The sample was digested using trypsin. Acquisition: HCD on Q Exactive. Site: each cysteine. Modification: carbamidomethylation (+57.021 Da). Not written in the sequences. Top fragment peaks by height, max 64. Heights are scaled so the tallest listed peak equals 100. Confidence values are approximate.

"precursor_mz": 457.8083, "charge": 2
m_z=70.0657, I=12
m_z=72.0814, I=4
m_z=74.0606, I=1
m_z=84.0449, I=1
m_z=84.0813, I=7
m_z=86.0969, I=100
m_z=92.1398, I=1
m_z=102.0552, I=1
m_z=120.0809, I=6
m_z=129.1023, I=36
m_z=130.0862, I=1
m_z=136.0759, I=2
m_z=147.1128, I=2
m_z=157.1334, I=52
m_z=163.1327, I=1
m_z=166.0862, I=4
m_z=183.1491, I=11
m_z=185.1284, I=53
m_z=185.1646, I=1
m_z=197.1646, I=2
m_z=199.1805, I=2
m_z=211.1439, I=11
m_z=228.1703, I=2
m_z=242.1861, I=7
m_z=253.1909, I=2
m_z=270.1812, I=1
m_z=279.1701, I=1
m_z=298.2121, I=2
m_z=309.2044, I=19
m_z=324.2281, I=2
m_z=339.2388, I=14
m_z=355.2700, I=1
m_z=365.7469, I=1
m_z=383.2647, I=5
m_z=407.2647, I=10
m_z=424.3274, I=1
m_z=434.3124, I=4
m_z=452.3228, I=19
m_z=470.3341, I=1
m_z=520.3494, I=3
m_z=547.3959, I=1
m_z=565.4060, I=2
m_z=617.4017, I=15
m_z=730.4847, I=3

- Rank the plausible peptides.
  - ALLPLKLF | secure

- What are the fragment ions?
  y1 +F (166.0862), y2 +L (279.1701), y3 +K (407.2647), y4 +L (520.3494), y5 +P (617.4017), y5 2+ (309.2044), y6 +L (730.4847), y6 2+ (365.7469), b2 +AL (185.1284), b3 +L (298.2121), a2 (157.1334), internal-LP-CO (183.1491), internal-LP (211.1439), internal-LK (242.1861), internal-LLP (324.2281), internal-PLK (339.2388), internal-LKL (355.2700), internal-LPLK (452.3228), imm P (70.0657), imm K-NH3 (84.0813), imm L/I (86.0969), imm F (120.0809)

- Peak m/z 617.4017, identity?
  That's y5 at m/z 617.4017, in other words the last 5 residues (PLKLF), charge 1+.

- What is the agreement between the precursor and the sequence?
  The calculated m/z comes out at 457.8073, for an error of +2.2 ppm.

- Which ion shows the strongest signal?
  The ion observed at m/z 86.0969 is imm L/I. It represents the immonium ion of leucine or isoleucine.